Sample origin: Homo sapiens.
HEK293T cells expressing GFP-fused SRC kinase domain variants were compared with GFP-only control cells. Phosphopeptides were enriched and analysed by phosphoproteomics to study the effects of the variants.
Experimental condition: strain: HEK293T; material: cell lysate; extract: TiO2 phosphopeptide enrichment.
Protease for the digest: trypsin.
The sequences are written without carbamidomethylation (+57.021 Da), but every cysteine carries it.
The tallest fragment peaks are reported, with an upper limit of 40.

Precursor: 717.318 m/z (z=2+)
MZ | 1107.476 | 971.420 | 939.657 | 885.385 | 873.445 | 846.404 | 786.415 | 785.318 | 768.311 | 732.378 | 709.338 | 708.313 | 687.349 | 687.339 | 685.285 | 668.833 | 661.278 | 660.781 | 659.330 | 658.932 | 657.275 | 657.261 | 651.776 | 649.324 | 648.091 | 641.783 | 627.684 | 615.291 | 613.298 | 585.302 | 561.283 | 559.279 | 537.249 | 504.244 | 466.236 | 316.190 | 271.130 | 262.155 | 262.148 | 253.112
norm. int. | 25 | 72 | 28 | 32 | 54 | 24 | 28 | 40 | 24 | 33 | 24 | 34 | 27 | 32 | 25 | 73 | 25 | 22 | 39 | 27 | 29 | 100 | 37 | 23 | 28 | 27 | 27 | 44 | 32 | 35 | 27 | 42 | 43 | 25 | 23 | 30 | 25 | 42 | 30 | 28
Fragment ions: y5 (657.26), y6 (785.32), y8 (971.42), y11++ (660.78), b6 (649.32), y5-H3PO4 (559.28), y6-H3PO4 (687.34), y7-H3PO4 (786.42), y8-H3PO4 (873.45), y11-H2O++ (651.78), b8-H2O (846.40), parent-H2O++ (708.31), y11++ 13C (661.28)
Proposed peptide: IDSFSVQSLDS(ph)R
Match confidence: 45%
Other possibilities: IDSFSVQS(ph)LDSR (prob. 45%)
Too few site-determining ions to place the modification firmly.
Measured neutral mass: 1432.621 Da